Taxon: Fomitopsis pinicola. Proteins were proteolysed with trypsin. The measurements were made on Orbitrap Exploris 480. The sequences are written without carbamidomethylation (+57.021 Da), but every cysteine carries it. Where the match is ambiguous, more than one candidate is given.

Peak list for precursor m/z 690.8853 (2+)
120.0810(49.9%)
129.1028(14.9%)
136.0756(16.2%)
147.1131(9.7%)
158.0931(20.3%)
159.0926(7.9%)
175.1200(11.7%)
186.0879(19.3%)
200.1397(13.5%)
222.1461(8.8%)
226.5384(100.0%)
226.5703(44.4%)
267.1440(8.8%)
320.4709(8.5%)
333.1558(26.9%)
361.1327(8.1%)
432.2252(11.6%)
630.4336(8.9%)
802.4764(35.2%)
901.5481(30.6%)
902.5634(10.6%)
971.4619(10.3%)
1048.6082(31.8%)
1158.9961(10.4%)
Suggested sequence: NAFFVGDILTKR (prob. 0.99)
Modifications: none | Monoisotopic mass: 1379.7561 Da | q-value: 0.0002 | Measured neutral mass: 1379.756 Da | Residues the ladder does not order: N1-A2, G6-D7, I8-K11
Assigned peaks: [(120.0810, "imm(F)"), (158.0931, "a2"), (175.1200, "y1"), (186.0879, "b2"), (333.1558, "b3"), (630.4336, "y5"), (802.4764, "y7"), (901.5481, "y8"), (1048.6082, "y9")]